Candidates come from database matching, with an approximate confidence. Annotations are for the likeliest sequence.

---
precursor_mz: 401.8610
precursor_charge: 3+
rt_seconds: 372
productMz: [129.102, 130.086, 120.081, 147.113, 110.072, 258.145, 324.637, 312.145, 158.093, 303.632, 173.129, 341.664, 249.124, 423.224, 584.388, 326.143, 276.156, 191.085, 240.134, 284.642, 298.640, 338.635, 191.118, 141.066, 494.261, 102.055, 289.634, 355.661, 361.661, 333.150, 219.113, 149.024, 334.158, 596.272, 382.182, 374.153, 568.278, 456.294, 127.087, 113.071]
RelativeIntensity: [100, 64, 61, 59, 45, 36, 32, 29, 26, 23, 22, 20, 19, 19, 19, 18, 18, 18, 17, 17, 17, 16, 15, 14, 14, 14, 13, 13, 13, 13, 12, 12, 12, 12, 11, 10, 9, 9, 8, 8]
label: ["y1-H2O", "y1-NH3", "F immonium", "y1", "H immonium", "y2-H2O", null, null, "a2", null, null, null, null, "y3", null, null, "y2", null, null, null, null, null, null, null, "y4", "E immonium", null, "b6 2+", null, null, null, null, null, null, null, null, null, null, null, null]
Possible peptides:
1. NAARC[Carbamidomethyl]HAFEK, strong
Mods: carbamidomethylation on C5 | Backbone bonds with an ion: 4 of 9 | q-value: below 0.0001 | Source protein: NADH dehydrogenase [ubiquinone] iron-sulfur protein 5 (Ndufs5, Q99LY9) | Organism: Mus musculus | Neutral mass: 1202.561 Da | Order not shown by the fragments: N1-H6

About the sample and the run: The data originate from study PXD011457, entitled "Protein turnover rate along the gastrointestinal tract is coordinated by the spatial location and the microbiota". The sample was prepared from Mus musculus. Conditions of this sample: fraction: SAX fraction pH 11. The peptides result from digestion with trypsin. MS/MS fragmentation: HCD.